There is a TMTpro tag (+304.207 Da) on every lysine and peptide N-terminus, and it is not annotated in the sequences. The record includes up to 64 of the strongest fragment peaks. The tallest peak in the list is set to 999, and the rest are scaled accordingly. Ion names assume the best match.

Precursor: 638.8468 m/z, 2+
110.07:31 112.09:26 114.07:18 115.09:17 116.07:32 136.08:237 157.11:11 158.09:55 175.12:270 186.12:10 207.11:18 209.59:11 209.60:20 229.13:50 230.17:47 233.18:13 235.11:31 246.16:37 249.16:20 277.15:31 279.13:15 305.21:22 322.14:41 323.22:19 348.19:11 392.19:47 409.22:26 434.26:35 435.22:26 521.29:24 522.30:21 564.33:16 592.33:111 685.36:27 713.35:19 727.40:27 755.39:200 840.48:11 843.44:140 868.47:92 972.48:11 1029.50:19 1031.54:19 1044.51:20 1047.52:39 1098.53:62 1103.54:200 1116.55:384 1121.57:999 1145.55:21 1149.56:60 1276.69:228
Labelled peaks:
175.12 → y1
246.16 → y2
409.22 → y3
522.30 → y4
685.36 → y5
843.44 → y7
434.26 → b1
521.29 → b2
592.33 → b3
755.39 → b4
868.47 → b5
1031.54 → b6
157.11 → y1-H2O
158.09 → y1-NH3
229.13 → y2-NH3
392.19 → y3-NH3
564.33 → a3
727.40 → a4
840.48 → a5
1276.69 → prec
322.14 → internal SAY
348.19 → internal AYL
435.22 → internal SAYL
112.09 → imm R-NH3
136.08 → imm Y
305.21 → intact tag
First choice: ESAYLYAR
How sure: near certain
PTMs: only the fixed ones
Monoisotopic mass: 1275.6784 Da
Precursor mass error: +0.5 ppm
Intensity explained: 45%
Bonds covered: 7 of 7
Source protein: Mimecan (OGN, P20774)
Residues: 120-127

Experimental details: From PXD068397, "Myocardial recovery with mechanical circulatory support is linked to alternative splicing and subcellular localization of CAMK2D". Organism of origin: Homo sapiens. The proteins underwent trypsin digestion. Data acquired on Q Exactive HF-X. Where isotope peaks gave a fragment's charge, it was converted to its singly charged m/z.